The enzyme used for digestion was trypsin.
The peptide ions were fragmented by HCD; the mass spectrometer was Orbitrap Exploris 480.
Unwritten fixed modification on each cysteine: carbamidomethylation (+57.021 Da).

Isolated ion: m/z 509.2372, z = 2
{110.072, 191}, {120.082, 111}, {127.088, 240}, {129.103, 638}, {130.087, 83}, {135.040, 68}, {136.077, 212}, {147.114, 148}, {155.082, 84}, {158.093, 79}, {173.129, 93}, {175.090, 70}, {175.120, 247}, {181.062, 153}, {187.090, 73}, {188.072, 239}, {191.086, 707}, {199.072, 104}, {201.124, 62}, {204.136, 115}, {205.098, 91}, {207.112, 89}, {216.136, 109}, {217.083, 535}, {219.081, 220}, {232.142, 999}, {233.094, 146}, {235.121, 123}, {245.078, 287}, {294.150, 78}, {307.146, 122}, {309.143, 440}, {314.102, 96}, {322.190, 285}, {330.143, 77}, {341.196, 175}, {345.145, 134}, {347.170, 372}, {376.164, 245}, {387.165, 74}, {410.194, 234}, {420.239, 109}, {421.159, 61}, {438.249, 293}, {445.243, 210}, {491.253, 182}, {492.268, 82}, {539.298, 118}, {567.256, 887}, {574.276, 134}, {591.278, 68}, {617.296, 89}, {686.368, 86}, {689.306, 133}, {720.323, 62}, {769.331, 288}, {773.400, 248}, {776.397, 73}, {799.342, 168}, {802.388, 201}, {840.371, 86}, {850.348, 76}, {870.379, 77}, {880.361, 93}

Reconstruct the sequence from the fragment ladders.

Precursor (2+) at m/z 509.2372: neutral mass 1016.460 Da.

y series | from C-terminus | start H2O + H+ (19.018):
y1 147.114: +128.096 = K
y2 204.136: +57.022 = G
y3 341.196: +137.060 = H
y4 438.249: +97.053 = P
y5 539.298: +101.049 = T
y6 686.368: +147.070 = F
y7 773.400: +87.032 = S
Delta mass, final y ion to intact peptide (MH+): 244.07 = possibly D + E

Reading, N- to C-terminus: [244.07 Da]SFTPHGK (unresolved stretches are given as masses).

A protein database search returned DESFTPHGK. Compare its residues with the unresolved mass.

244.07: DE, 244.070 by calculation
Peptide mass: 1016.456 Da (calculated).

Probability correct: 0.99
Marked peaks:
mz,ion
110.072,imm H
120.082,imm F
129.103,y_1-H2O
130.087,y_1-NH3
147.114,y_1
204.136,y_2
217.083,a_2
245.078,b_2
314.102,b_3-H2O
341.196,y_3
420.239,y_4-H2O
438.249,y_4
539.298,y_5
686.368,y_6
773.400,y_7